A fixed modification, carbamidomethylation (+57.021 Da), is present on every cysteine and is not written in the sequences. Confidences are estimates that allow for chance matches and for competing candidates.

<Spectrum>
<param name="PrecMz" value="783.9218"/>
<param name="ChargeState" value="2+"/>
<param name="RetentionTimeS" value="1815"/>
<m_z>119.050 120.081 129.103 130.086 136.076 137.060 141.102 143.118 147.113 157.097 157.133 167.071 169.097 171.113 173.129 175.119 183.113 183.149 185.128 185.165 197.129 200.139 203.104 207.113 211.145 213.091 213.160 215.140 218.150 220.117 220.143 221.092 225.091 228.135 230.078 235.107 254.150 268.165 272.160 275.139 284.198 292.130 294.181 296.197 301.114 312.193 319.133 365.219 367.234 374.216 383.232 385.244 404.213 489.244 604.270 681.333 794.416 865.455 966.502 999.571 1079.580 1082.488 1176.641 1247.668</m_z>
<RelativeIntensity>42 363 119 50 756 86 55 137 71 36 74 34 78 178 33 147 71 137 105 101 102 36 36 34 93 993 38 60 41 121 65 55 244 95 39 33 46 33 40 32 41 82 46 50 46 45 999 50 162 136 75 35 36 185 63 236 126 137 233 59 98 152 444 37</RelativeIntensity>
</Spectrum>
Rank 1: VGYAPLTAIGSQSFR, 0.99
PTMs: none
Theoretical neutral mass: 1565.8202 Da
Precursor mass error: +5.6 ppm
Share of listed intensity explained: 35%
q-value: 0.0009
Protein match: Tubulin beta chain (TUB2, P02557)
Measured neutral mass: 1565.829 Da
Cleavage: one end was not made by the enzyme
Annotated peaks: imm(Y) (136.076), y11 (1176.641), imm(F) (120.081), y6 (681.333), y9 (966.502), y1 (175.119), y8 (865.455), y7 (794.416), a2 (129.103), y10 (1079.580), int GYA (292.130), int APLT (383.232), int PLT-H2O (294.181), int PLT (312.193), y12 (1247.668), b2 (157.097)

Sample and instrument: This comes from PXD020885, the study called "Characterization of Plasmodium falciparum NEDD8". Organism: Saccharomyces cerevisiae. Anti-HA immunoprecipitation from yeast lysates; eluates run briefly into a 12% SDS-PAGE gel, single band excised, reduced, alkylated and trypsin digested in-gel, C18 ZipTip desalted; LC-MS/MS on a Q Exactive HF with HCD fragmentation. Sample conditions: strain: BY4741; material: anti-HA immunoprecipitate of cell lysate; genotype: rub1 deletion expressing HA-tagged P. falciparum NEDD8; treatment: anti-HA immunoprecipitation; medium: YPD; extract: in-gel tryptic digest. Digestion: trypsin. The instrument in this experiment was Q Exactive HF; ions were fragmented by HCD.